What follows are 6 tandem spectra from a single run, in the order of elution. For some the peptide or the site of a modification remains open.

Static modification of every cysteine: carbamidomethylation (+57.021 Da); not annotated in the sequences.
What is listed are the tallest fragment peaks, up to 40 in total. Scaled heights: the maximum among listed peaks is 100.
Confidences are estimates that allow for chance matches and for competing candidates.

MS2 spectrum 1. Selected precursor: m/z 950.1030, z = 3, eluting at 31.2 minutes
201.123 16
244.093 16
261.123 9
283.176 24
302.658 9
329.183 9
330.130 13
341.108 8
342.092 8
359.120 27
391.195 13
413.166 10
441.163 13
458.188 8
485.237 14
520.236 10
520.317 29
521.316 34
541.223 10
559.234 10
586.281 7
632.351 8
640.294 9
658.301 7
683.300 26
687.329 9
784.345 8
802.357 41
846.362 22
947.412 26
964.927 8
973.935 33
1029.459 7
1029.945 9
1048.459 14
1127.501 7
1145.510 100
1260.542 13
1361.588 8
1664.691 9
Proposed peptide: SIQDDVLEPGKSDTTDPTTYYESER isolated at M+2, very high, 99%
Modifications: none | Calculated mass: 2845.2778 Da | Cleavages seen: 15 of 24 | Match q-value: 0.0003 | Observed mass: 2847.287 Da (M+2 peak)
Peak annotations:
b2+: 201.123
int(QD): 244.093
int(PGK): 283.176
b3+: 329.183
int(DDV): 330.130
int(QDD): 359.120
y3+: 391.195
int(QDDV): 458.188
int(PGKSD): 485.237
y4+: 520.236
b5-H2O+: 541.223
b5+: 559.234
int(PGKSDT): 586.281
b6-H2O+: 640.294
b6+: 658.301
y5+: 683.300
y6+: 846.362
y7+: 947.412
y17-H2O++: 964.927
y17++: 973.935
y18-H2O++: 1029.459
y18-NH3++: 1029.945
y8+: 1048.459
y9-H2O+: 1127.501
y9+: 1145.510
y10+: 1260.542
y11+: 1361.588
y14+: 1664.691

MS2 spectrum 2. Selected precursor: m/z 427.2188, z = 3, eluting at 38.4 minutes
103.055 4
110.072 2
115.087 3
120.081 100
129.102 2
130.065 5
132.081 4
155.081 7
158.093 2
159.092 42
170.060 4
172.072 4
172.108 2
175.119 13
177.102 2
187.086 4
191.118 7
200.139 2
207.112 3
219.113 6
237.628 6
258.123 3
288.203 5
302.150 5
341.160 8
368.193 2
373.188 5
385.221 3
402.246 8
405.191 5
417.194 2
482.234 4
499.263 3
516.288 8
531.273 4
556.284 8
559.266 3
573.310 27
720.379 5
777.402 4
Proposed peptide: FAWPGFGNNIR isolated at M+1, very high, 99%
Modifications: none | Calculated mass: 1277.6305 Da | Cleavages seen: 9 of 10 | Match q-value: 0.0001 | Observed mass: 1278.635 Da (M+1 peak)
Peak annotations:
immonium F: 120.081
int(PG): 155.081
y1-NH3+: 158.093
immonium W: 159.092
int(GN): 172.072
y1+: 175.119
a2+: 191.118
b2+: 219.113
int(AW): 258.123
y2+: 288.203
int(PGF): 302.150
int(WPG): 341.160
y3-NH3+: 385.221
y3+: 402.246
b3+: 405.191
y4-NH3+: 499.263
y4+: 516.288
a5+: 531.273
y5-NH3+: 556.284
b5+: 559.266
y5+: 573.310
y6+: 720.379
y7+: 777.402

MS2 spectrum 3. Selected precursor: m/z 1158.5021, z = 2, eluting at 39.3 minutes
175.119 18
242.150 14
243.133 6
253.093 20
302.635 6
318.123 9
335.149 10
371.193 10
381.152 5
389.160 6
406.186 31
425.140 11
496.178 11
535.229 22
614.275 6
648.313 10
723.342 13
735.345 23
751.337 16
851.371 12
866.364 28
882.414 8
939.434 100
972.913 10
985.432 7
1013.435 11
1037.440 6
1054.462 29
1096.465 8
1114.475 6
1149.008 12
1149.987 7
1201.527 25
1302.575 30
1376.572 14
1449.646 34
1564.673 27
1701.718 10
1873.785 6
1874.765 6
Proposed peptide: AGLEAGDHDFTFDGFSIEACR isolated at M+1, very high, 99%
Modifications: only the fixed ones | Calculated mass: 2313.9961 Da | Cleavages seen: 17 of 20 | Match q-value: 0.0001 | Observed mass: 2314.990 Da (M+1 peak)
Peak annotations:
y1+: 175.119
b3+: 242.150
int(LE): 243.133
int(DH): 253.093
y2-NH3+: 318.123
y2+: 335.149
b4+: 371.193
int(AGDH): 381.152
y3-NH3+: 389.160
y3+: 406.186
int(GDHD): 425.140
y4+: 535.229
b7+: 614.275
y5+: 648.313
a8+: 723.342
y6+: 735.345
b8+: 751.337
y14++: 851.371
b9+: 866.364
y7+: 882.414
y8+: 939.434
y17++: 972.913
a10+: 985.432
b10+: 1013.435
y18++: 1037.440
y9+: 1054.462
b11-H2O+: 1096.465
b11+: 1114.475
parent-H2O++: 1149.008
y10+: 1201.527
y11+: 1302.575
b13+: 1376.572
y12+: 1449.646
y13+: 1564.673
y14+: 1701.718
y16+: 1873.785

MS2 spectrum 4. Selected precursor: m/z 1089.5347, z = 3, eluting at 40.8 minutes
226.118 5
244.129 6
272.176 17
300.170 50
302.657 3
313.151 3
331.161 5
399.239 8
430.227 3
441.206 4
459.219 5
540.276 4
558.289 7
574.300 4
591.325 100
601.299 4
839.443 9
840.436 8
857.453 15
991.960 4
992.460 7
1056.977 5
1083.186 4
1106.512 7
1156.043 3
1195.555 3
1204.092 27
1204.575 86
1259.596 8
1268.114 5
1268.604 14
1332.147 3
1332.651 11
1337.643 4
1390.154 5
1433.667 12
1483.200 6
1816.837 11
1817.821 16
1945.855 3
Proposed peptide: LWVSDKQPVVETYCGFIESYRDPYGVR isolated at M+3, high, 85% / other, very low, 15%
Modifications: only the fixed ones | Calculated mass: 3262.5757 Da | Cleavages seen: 7 of 26 | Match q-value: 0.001 | Observed mass: 3265.582 Da (M+3 peak)
Peak annotations:
int(QP): 226.118
int(DK): 244.129
a2+: 272.176
b2+: 300.170
int(SDK-H2O): 313.151
int(SDK): 331.161
b3+: 399.239
int(VSDK): 430.227
int(SDKQ): 459.219
y5-NH3+: 574.300
y5+: 591.325
b5+: 601.299
b7-H2O+: 839.443
b7-NH3+: 840.436
b7+: 857.453
y16++: 991.960
y16++ iso1: 992.460
y20-NH3++: 1195.555
y21-NH3++: 1259.596
y21++: 1268.114
y22++: 1332.147
y22++ iso1: 1332.651
y11-NH3+: 1337.643

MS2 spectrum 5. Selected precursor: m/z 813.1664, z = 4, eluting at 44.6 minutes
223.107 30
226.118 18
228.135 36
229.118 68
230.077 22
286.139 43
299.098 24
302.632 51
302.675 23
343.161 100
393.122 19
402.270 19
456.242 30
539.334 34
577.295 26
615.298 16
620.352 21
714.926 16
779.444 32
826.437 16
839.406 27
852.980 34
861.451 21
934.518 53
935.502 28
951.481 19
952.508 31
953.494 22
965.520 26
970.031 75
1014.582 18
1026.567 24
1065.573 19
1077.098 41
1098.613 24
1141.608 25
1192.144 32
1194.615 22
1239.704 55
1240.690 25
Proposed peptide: DINLCSYTETLAYFESVRPTHVIHLAAK isolated at M+1, very high, 99%
Modifications: only the fixed ones | Calculated mass: 3247.6336 Da | Cleavages seen: 14 of 27 | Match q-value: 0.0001 | Observed mass: 3248.636 Da (M+1 peak)
Peak annotations:
int(IN): 228.135
b2+: 229.118
b3+: 343.161
y4+: 402.270
b4+: 456.242
y5+: 539.334
y13++: 714.926
y14++: 779.444
y15++: 852.980
y16++: 934.518
y17++: 970.031
y18++: 1026.567
y19++: 1077.098
y20++: 1141.608
y21++: 1192.144

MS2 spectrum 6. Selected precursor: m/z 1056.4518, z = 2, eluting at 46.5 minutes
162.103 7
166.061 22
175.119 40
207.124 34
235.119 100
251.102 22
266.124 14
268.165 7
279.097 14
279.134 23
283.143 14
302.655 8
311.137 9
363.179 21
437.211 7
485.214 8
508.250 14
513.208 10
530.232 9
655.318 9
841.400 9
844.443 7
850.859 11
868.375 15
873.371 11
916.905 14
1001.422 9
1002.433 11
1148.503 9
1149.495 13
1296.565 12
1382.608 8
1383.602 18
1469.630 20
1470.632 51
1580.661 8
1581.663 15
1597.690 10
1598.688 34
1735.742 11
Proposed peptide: DYPHQSSFFCWFAFDR isolated at M+2, moderate, 80% / DYPHQ[Deamidated]SSFFCWFAFDR isolated at M+1, very low, 15%
The 1 Da shift has two readings: isotope or deamidation.
Observed mass: 2110.889 Da (M+2 peak)
Peak annotations, taking the likeliest candidate:
y1+: 175.119
a2+: 251.102
b2+: 279.097
int(PHQ): 363.179
y3+: 437.211
a4+: 485.214
y4+: 508.250
b4+: 513.208
y5+: 655.318
y6+: 841.400
y7+: 1001.422
y7+ iso1: 1002.433
y8+: 1148.503
y10+: 1382.608
y10+ iso1: 1383.602
y11+: 1469.630
y11+ iso1: 1470.632
y12-NH3+: 1580.661
y12-NH3+ iso1: 1581.663
y12+: 1597.690
y12+ iso1: 1598.688

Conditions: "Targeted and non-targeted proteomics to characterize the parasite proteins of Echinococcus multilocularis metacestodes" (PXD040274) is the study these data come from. The sample under study is from Echinococcus multilocularis. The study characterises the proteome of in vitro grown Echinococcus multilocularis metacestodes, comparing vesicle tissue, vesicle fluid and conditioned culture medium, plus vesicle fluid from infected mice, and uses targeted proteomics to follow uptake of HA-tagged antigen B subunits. Cleavage enzyme: trypsin. Fragmentation was done with HCD.